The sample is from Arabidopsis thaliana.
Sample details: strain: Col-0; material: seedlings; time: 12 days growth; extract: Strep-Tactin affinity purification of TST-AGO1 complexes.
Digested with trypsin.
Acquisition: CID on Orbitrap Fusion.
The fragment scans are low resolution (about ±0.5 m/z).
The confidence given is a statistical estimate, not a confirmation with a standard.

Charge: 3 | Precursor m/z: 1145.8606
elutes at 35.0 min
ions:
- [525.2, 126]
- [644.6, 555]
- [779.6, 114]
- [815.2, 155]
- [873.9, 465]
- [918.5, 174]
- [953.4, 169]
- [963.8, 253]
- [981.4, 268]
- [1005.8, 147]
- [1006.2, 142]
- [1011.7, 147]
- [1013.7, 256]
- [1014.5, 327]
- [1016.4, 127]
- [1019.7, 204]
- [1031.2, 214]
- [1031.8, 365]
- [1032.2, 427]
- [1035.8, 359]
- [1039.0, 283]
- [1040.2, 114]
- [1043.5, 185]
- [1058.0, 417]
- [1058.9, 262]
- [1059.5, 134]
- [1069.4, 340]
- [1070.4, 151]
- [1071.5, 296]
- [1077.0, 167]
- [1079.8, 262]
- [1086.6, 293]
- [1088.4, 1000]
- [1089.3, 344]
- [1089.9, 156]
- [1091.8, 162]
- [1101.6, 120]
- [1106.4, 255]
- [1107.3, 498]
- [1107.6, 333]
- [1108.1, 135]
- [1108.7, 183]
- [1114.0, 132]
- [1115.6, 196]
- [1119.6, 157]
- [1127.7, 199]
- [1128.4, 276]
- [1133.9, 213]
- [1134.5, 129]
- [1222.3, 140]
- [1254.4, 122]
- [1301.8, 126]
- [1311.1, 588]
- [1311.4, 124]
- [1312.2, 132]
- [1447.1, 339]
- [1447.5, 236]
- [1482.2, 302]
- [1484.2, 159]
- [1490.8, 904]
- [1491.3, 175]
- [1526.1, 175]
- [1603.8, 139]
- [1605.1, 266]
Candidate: EVNISGSQNEGEDDSKETNDVVAQKEVENGSK
Probability: 90%
PTMs: none; Chemical formula: C137H223N41O62; Calculated monoisotopic mass: 3434.5557 Da; Bond coverage: 8 of 31; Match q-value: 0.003; Observed mass: 3434.560 Da
Labelled peaks: 815.2 [b8+]; 873.9 [y16++]; 981.4 [y18++]; 1031.8 [y29+++]; 1039.0 [y19++]; 1254.4 [y23++]; 1311.1 [y24++]; 1447.1 [y27++]; 1490.8 [y28++]